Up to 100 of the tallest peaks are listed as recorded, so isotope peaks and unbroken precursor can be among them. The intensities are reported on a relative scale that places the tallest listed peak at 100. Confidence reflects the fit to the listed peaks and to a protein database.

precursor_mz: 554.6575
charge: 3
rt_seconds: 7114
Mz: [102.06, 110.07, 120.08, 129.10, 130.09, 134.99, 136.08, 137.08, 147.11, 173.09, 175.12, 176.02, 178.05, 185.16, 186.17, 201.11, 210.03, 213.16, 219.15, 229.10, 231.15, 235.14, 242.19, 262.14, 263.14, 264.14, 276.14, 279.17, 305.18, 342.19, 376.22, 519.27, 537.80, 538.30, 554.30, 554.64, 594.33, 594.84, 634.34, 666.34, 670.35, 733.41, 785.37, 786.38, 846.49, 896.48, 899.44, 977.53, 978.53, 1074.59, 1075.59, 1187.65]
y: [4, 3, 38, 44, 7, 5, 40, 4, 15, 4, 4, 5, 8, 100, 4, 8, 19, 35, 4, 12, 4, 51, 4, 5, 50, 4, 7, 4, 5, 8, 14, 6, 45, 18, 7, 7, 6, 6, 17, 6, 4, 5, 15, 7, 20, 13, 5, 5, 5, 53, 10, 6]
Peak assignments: y1 (147.11), y2 (262.14), y4 (519.27), y6 (733.41), y7 (846.49), y8 (977.53), y9 (1074.59), y9^2 (537.80), y10 (1187.65), y10^2 (594.33), b2 (213.16), b3 (376.22), y1-H2O (129.10), y1-NH3 (130.09), a2 (185.16), internal PM-CO (201.11), internal PM (229.10), internal YV-CO (235.14), internal IK (242.19), internal YV (263.14), internal LPM (342.19), imm E (102.06), imm Y (136.08), imm Y 13C (137.08), a2 13C (186.17), internal YV 13C (264.14), y9^2 13C (538.30), y10^2 13C (594.84), y8 13C (978.53), y9 13C (1075.59)
First choice: VIYVLPMLTIKEDK
How sure: 0.99
Modified residues: none; Chemical formula: C78H132N16O21S; Error: +2.0 ppm; Share of listed intensity explained: 76%; Backbone bonds with an ion: 10 of 13; Species: Homo sapiens; Residues the ladder does not order: V1-I2, T9-I10, K11-E12

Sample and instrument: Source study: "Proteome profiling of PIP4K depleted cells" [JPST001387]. Material from Homo sapiens was analysed. Experimental condition: strain: U2OS; material: cells. Digestion enzyme: trypsin. What were the spectra measured on? Q Exactive.